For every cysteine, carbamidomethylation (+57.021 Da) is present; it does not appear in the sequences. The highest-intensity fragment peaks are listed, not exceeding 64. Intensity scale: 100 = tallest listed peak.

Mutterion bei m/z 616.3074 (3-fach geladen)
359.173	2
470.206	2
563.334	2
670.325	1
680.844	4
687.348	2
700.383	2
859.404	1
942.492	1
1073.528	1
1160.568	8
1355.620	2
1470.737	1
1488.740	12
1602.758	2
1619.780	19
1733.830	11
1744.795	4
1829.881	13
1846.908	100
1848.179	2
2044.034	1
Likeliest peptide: LNMQK(lac)SMQNHAAVFR (confidence 0.90)
PTMs: lactylation on K5
Molecular formula: C78H127N25O23S2
Calculated mass: 1845.8978 Da
Error: +1.4 ppm
Matched intensity: 89%
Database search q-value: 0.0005
Protein match: Succinate dehydrogenase [ubiquinone] flavoprotein subunit, mitochondrial (Sdha, Q8K2B3)
Position in protein: 513-527
Annotated peaks: b3 (359.173), b4-NH3 (470.206), y5 (563.334), b5-NH3 (670.325), y11++ (680.844), b5 (687.348), y6 (700.383), y8 (942.492), y9 (1073.528), y10 (1160.568), b11 (1355.620), y12-H2O (1470.737), y12 (1488.740), y13-NH3 (1602.758), y13 (1619.780), y14 (1733.830), p (1846.908)

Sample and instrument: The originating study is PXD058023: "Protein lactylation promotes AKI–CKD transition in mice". The specimen is from Mus musculus. Sample conditions: material: kidney. Peptides were produced with trypsin as the protease. Mass spectrometer: timsTOF Pro. These are deconvoluted peaks, so an ion of higher charge, the precursor included, can appear at its 1+ m/z.